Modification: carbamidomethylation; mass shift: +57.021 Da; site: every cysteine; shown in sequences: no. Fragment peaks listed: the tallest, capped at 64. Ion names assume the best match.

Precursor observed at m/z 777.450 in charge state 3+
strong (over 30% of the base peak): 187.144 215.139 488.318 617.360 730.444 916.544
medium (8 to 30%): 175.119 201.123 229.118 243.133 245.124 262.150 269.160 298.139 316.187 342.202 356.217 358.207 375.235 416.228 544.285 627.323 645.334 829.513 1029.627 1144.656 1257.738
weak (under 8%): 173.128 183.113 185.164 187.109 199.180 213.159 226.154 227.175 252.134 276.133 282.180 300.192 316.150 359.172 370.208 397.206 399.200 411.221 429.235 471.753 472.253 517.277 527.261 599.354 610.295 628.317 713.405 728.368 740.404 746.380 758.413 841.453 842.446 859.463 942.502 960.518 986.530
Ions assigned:
y1	175.119
y2	262.150
y3	375.235
y4	488.318
y5	617.360
y6	730.444
y7	829.513
y8	916.544
y9	1029.627
y10	1144.656
y11	1257.738
b2	215.139
b3	316.187
b7	859.463
b8	960.518
y2-NH3	245.124
y3-NH3	358.207
y5-H2O	599.354
b7-H2O	841.453
b7-NH3	842.446
b8-H2O	942.502
b8-H2O²⁺	471.753
a2	187.144
LS-CO internal	173.128
LS-H2O internal	183.113
VI-CO internal	185.164
SV internal	187.109
LI-CO internal	199.180
LS internal	201.123
VI internal	213.159
LI internal	227.175
ID internal	229.118
IE internal	243.133
PK[Carbamyl] internal	269.160
FQ internal	276.133
LSV-H2O internal	282.180
DLS-H2O internal	298.139
LSV internal	300.192
DLS internal	316.150
LID internal	342.202
IEI internal	356.217
TPK[Carbamyl] internal	370.208
PK[Carbamyl]F internal	416.228
IDLS internal	429.235
TPK[Carbamyl]F internal	517.277
PK[Carbamyl]FQ internal	544.285
PK[Carbamyl]FQT internal	645.334
PK[Carbamyl]FQTL internal	758.413
Likeliest peptide: TITPK[Carbamyl]FQTLIDLSVIEILSR
Posterior probability: 0.90
Modifications: carbamylation on K5
Elemental formula: C106H180N26O32
Bond coverage: 15 of 19
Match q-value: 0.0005
Measured neutral mass: 2329.328 Da
Residues whose order the peaks leave open: T1-I2, P4-Q7

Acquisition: Digestion protease: trypsin. The fragmentation method was HCD.